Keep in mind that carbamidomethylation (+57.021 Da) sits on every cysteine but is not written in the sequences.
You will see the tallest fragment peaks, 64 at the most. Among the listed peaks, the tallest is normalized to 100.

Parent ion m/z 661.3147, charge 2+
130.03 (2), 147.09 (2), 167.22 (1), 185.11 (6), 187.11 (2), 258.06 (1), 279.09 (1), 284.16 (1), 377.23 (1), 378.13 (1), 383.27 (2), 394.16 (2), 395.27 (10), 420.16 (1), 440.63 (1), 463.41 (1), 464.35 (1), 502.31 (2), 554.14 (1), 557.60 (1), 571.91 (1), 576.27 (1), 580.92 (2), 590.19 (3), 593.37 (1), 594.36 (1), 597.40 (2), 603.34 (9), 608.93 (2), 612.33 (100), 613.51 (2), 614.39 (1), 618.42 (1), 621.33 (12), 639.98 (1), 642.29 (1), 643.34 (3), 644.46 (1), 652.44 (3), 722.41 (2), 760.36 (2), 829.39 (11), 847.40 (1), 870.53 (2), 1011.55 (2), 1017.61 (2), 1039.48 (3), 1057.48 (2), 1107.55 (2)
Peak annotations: 185.11 -> y1+, 395.27 -> y3-H2O+, 612.33 -> b5+, 613.51 -> b5+ isotope, 652.44 -> precursor-H2O++
Candidate: EQPQEEAPEVR[Label:13C(6)15N(4)]
Assignment confidence: 50%
Other contenders: YTEFVDATFTK - 15%
Different peptides fit this precursor.

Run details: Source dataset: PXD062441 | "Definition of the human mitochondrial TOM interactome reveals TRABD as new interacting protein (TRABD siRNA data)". The sample derives from Homo sapiens. Experimental condition: strain: HEK293 Flp-In T-REx; material: whole cell lysate; medium: SILAC DMEM high glucose with 10% dialyzed FBS; time: 72 h after siRNA transfection; silac mix: TRABD siRNA versus non-targeting siRNA. Digestion protease: trypsin. Fragment spectra were generated by HCD and measured on Orbitrap Ascend. Fragments were measured at unit resolution, so match them within 0.5 m/z.